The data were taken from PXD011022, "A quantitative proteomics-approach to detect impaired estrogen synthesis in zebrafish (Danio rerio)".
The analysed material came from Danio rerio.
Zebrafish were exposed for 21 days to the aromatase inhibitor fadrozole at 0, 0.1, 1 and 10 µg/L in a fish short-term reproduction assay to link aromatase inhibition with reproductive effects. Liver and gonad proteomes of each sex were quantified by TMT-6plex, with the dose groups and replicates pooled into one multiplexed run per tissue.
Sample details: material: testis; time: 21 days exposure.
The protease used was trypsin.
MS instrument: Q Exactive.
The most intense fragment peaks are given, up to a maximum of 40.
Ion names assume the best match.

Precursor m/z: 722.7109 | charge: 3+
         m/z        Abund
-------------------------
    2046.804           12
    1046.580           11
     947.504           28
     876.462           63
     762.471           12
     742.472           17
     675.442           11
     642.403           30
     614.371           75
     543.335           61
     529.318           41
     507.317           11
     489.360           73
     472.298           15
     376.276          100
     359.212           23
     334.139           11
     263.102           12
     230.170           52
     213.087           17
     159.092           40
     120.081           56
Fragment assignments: 376.276 y1 +K(tmt), 489.360 y2 +L, 675.442 y3 +W, 762.471 y4 +S, 359.212 b1 +(tmt)-E, 472.298 b2 +I, 543.335 b3 +A, 614.371 b4 +A, 876.462 b6 +FD, 947.504 b7 +A, 1046.580 b8 +V, 263.102 int(FD), 334.139 int(AFD), 120.081 Imm-F, 159.092 Imm-W, 230.170 intact tag
Match: (tmt)-EIAAFDAVNDESWLK(tmt) (90%)
Precursor mass error: -13.9 ppm
Share of listed intensity explained: 83%
Backbone bonds with an ion: 11 of 14
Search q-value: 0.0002
Source protein: Malate dehydrogenase (mdh1aa, A0A8M1P861)
Position in protein: 206-220
Organism: Danio rerio
Neutral mass: 2165.111 Da
Stretches of unproven order: F5-D6, N9-E11